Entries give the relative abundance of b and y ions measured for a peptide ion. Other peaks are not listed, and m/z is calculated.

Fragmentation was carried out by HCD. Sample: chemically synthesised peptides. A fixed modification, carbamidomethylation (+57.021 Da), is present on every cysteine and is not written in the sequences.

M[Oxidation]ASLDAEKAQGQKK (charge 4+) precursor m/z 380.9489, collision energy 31
147.113	32	y1
219.080	26	b2
230.648	4	y4^2+
263.164	2	y7^3+
275.208	19	y2
294.677	2	y5^2+
306.112	10	b3
306.179	2	y8^3+
329.858	33	y9^3+
330.195	34	y6^2+
368.200	16	y10^3+
394.243	64	y7^2+
403.266	3	y3
405.895	2	y11^3+
434.905	2	y12^3+
458.764	51	y8^2+
460.288	39	y4
494.283	62	y9^2+
534.223	4	b5
551.796	100	y10^2+
588.346	15	y5
608.338	12	y11^2+
651.854	5	y12^2+
659.383	45	y6
787.478	9	y7
916.521	3	y8

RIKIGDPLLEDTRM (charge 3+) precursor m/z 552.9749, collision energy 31
150.058	13	y1
256.189	2	b4^2+
270.192	6	b2
306.159	3	y2
342.214	62	b6^2+
382.684	4	y6^2+
390.740	25	b7^2+
398.287	6	b3
407.207	64	y3
447.282	87	b8^2+
487.752	37	y8^2+
503.824	22	b9^2+
511.371	6	b4
522.234	28	y4
568.393	7	b5
625.859	23	b11^2+
651.277	79	y5
683.420	66	b6
764.361	100	y6
780.473	4	b7
877.445	13	y7
893.557	10	b8
974.498	36	y8

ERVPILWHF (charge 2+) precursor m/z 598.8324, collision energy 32
166.086	16	y1
303.145	56	y2
385.219	5	b3
489.224	11	y3
516.293	17	b8^2+
595.356	15	b5
708.440	56	b6
812.445	6	y6
894.520	100	b7

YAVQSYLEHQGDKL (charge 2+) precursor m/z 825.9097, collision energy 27
235.108	19	b2
260.197	5	y2
334.176	7	b3
432.245	5	y4
462.235	3	b4
549.267	2	b5
560.304	3	y5
659.325	8	y11^2+
697.363	8	y6
708.859	18	y12^2+
712.330	1	b6
744.378	5	y13^2+
760.362	1	b13^2+
826.405	100	y7
939.489	7	y8
1091.516	2	b9
1102.553	9	y9
1189.585	20	y10
1219.574	2	b10
1317.643	8	y11
1391.623	5	b12
1416.712	4	y12

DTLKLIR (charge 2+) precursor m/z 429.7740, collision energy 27
175.119	20	y1
217.082	28	b2
265.195	10	y4^2+
288.203	17	y2
321.737	36	y5^2+
330.166	2	b3
372.261	58	y6^2+
401.287	77	y3
458.261	2	b4
529.382	100	y4
571.345	7	b5
642.466	47	y5
684.429	3	b6
743.514	1	y6

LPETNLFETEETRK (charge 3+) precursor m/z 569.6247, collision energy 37
147.113	8	y1
202.634	1	y3^2+
211.144	10	b2
267.156	2	y4^2+
303.214	6	y2
331.677	2	y5^2+
340.187	4	b3
382.201	19	y6^2+
404.262	38	y3
446.722	5	y7^2+
520.256	12	y8^2+
533.304	48	y4
555.277	76	b5
576.798	5	y9^2+
633.820	4	y10^2+
662.347	47	y5
668.361	25	b6
684.344	13	y11^2+
748.865	8	y12^2+
763.394	100	y6
797.391	9	y13^2+
815.430	2	b7
892.437	75	y7
944.472	2	b8
1039.505	56	y8
1152.589	13	y9
1266.632	5	y10
1367.680	9	y11
1496.723	3	y12

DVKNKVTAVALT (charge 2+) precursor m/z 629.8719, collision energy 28
120.066	15	y1
215.103	40	b2
233.150	60	y2
304.187	10	y3
342.706	1	b6^2+
343.198	13	b3
393.229	1	b7^2+
403.255	4	y4
428.748	10	b8^2+
457.241	5	b4
478.282	28	b9^2+
513.801	100	b10^2+
522.824	18	y10^2+
570.343	72	b11^2+
572.358	13	y11^2+
575.340	2	y6
585.336	7	b5
674.408	1	y7
684.404	14	b6
785.452	5	b7
802.503	2	y8
856.489	10	b8
916.546	5	y9
955.557	24	b9
1026.594	32	b10
1044.641	3	y10
1139.678	2	b11

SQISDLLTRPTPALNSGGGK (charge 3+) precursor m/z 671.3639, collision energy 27
147.113	5	y1
204.134	3	y2
216.098	64	b2
329.182	9	b3
400.717	3	y9^2+
405.209	2	y5
416.214	3	b4
507.783	2	b9^2+
577.817	4	y12^2+
628.341	12	y13^2+
632.336	2	y7
684.883	17	y14^2+
741.425	13	y15^2+
798.939	16	y16^2+
800.426	7	y9
842.455	100	y17^2+
898.997	100	y18^2+
998.527	6	y11

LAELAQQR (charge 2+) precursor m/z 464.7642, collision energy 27
175.119	8	y1
185.128	90	b2
251.640	6	y4^2+
303.178	17	y2
308.182	4	y5^2+
314.171	52	b3
372.704	5	y6^2+
408.222	4	y7^2+
427.255	7	b4
431.236	32	y3
498.292	2	b5
502.273	87	y4
615.357	65	y5
626.351	1	b6
744.400	100	y6
754.409	1	b7
815.437	41	y7